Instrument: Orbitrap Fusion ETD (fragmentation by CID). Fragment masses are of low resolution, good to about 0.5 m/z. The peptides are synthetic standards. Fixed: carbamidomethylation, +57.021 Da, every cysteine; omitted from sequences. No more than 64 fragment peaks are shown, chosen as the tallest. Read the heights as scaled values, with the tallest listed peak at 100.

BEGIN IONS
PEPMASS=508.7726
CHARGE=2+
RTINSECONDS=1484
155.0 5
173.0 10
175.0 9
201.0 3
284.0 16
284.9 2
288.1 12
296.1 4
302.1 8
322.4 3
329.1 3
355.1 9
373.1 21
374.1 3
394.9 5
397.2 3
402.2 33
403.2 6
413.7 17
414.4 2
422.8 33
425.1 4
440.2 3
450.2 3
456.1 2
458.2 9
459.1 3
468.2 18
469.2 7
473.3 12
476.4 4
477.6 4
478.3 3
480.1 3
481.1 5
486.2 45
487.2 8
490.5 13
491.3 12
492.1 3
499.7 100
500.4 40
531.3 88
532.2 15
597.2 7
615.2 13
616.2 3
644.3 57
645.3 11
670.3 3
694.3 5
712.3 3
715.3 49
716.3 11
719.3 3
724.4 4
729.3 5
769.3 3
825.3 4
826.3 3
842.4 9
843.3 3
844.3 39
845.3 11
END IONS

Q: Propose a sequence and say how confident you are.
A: ATEALENIR
Estimated probability: 98%

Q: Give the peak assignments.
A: 175.0 [y1+ +R]; 288.1 [y2+ +I]; 402.2 [y3+ +N]; 531.3 [y4+ +E]; 644.3 [y5+ +L]; 715.3 [y6+ +A]; 844.3 [y7+ +E]; 422.8 [y7++]; 473.3 [y8++ +T]; 173.0 [b2+ +AT]; 302.1 [b3+ +E]; 373.1 [b4+ +A]; 486.2 [b5+ +L]; 615.2 [b6+ +E]; 729.3 [b7+ +N]; 842.4 [b8+ +I]; 413.7 [y7-H2O++]; 155.0 [b2-H2O+]; 284.0 [b3-H2O+]; 355.1 [b4-H2O+]; 468.2 [b5-H2O+]; 597.2 [b6-H2O+]; 712.3 [b7-NH3+]; 825.3 [b8-NH3+]; 458.2 [a5+]; 499.7 [precursor-H2O++]; 374.1 [b4+ M+1]; 403.2 [y3+ M+1]; 469.2 [b5-H2O+ M+1]; 487.2 [b5+ M+1]; 532.2 [y4+ M+1]; 616.2 [b6+ M+1]; 645.3 [y5+ M+1]; 716.3 [y6+ M+1]; 843.3 [b8+ M+1]; 845.3 [y7+ M+1]

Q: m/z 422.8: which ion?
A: m/z 422.8 is due to y7++, that is, the last 7 residues (EALENIR), charge 2+.